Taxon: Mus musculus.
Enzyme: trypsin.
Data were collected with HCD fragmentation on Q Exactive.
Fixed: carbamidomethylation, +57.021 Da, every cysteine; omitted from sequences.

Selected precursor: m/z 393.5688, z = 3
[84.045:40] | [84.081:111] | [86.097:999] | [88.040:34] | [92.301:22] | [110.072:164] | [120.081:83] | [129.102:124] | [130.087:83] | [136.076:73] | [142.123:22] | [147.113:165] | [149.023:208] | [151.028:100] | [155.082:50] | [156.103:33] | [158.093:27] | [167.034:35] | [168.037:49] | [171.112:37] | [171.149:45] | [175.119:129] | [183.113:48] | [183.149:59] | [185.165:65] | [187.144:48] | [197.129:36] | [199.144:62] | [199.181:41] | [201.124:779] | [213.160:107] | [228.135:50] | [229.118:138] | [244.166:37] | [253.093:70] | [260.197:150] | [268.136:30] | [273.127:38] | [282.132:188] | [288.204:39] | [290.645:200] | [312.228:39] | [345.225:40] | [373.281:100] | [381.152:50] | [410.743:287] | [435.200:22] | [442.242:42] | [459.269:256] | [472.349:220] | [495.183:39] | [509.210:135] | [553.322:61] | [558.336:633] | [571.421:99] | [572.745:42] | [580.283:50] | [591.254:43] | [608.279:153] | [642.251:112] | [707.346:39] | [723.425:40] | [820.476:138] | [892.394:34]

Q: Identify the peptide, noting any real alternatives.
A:
1) AGHDQVVVLLK - firm, 99%

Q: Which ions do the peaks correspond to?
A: imm(Q-NH3) 84.045 | imm(K-NH3) 84.081 | imm(L/I) 86.097 | imm(D) 88.040 | imm(H) 110.072 | y1-H2O 129.102 | y1-NH3 130.087 | y1 147.113 | y3++ 187.144 | y2 260.197 | internal VVL 312.228 | y3 373.281 | b4 381.152 | y4 472.349 | b5 509.210 | y5 571.421 | a6 580.283 | b6-NH3 591.254 | b6 608.279 | b7 707.346